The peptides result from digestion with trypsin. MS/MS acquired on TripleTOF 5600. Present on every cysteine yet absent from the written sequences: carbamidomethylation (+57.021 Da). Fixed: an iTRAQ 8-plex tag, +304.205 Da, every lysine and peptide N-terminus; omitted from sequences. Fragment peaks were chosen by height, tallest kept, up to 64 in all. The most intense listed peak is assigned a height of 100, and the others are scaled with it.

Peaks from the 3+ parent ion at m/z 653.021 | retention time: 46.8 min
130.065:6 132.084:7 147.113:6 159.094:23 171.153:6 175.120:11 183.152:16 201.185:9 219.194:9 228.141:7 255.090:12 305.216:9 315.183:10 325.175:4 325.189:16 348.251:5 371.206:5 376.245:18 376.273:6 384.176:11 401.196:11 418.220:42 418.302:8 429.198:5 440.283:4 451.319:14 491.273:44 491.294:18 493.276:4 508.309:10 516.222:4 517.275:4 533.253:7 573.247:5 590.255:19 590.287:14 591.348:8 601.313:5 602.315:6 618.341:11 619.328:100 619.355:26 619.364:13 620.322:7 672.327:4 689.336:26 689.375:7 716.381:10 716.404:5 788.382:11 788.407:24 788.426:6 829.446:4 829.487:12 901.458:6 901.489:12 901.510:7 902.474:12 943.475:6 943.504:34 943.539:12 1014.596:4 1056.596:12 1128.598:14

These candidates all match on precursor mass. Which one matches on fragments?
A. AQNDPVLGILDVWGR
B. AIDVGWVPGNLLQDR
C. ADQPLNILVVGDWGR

Candidate C.

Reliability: 99%
Annotation: [(159.094, "immonium W"), (175.120, "y1"), (325.189, "PLN internal"), (348.251, "a1"), (376.245, "b1"), (401.196, "y3-NH3"), (418.220, "y3"), (440.283, "NILV internal"), (491.273, "b2"), (516.222, "y4-NH3"), (533.253, "y4"), (573.247, "y5-NH3"), (591.348, "a3"), (602.315, "b3-NH3"), (619.328, "b3"), (689.336, "y6"), (716.381, "b4"), (788.407, "y7"), (829.487, "b5"), (901.489, "y8"), (943.504, "b6"), (1056.596, "b7"), (1128.598, "y10")]